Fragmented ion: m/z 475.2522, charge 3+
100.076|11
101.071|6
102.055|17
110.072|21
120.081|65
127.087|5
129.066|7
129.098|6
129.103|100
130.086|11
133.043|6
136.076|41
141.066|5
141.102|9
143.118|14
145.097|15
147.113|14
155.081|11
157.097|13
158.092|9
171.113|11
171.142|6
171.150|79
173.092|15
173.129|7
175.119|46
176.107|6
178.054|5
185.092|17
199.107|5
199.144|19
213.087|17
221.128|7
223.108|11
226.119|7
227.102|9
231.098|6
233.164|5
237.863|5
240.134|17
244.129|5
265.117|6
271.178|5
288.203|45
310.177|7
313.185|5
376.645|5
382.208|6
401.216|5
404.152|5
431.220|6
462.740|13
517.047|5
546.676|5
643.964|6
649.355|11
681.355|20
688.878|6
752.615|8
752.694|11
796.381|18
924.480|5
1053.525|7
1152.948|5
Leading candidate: VVATEKDTYELR
Est. probability: 99%
Other possibilities: none close
Mods: none
Elemental formula: C62H102N16O22
Monoisotopic mass: 1422.7355 Da
Precursor mass error: -0.5 ppm
Intensity explained: 36%
Backbone bonds with an ion: 7 of 11
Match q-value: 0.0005
Residues whose order the peaks leave open: A3-T4, T8-E10
Peak annotations: y1 = 175.119, y2 = 288.203, y5 = 681.355, y6 = 796.381, y7 = 924.480, y7^2+ = 462.740, y8 = 1053.525, b2 = 199.144, y1-NH3 = 158.092, y2-NH3 = 271.178, a2 = 171.150, imm. E = 102.055, imm. Y = 136.076

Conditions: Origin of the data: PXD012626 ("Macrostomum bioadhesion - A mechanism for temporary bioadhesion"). Species sampled: Macrostomum lignano. Experimental condition: strain: DV1. Digestion was done with trypsin. The instrument was Q Exactive, and the fragmentation method was HCD.